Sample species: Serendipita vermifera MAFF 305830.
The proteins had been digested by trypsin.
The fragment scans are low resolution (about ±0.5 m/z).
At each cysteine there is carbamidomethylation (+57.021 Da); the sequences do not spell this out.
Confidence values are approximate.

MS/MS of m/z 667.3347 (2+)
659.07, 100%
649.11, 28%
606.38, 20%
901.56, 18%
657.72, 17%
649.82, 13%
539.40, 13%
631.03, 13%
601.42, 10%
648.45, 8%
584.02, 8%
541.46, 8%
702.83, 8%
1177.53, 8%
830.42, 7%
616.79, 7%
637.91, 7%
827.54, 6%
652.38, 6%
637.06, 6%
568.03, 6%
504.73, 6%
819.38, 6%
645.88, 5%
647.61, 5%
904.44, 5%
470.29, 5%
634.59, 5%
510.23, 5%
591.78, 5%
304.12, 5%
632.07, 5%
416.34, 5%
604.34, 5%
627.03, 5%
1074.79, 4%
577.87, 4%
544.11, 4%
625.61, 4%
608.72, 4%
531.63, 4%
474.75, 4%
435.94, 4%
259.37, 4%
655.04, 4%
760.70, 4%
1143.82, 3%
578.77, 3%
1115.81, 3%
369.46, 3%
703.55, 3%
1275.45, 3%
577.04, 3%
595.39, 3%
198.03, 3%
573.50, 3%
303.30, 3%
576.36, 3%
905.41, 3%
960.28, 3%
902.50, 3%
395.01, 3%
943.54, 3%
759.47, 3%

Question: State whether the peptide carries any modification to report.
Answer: No, none.

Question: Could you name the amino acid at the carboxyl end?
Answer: Arginine (R)

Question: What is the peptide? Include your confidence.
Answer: RFEAAGASGGPTGR (near certain, 99%)

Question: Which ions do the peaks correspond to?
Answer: 901.56 -> y11; 631.03 -> y7; 1177.53 -> y13; 904.44 -> b10; 470.29 -> y5-NH3; 304.12 -> b2; 632.07 -> y7 13C; 604.34 -> a6; 703.55 -> b7; 905.41 -> b10 13C; 902.50 -> y11 13C; 759.47 -> y9

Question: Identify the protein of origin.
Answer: Carbohydrate-binding module family 19 domain-containing protein (M408DRAFT_327494, A0A0C2WYS8), residues 458 to 471.

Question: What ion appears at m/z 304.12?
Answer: What appears at m/z 304.12 is b2, namely the first 2 residues (RF), charge 1+.

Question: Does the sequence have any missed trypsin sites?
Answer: 1, namely after R1.

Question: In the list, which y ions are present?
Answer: y7, y9, y11 and y13.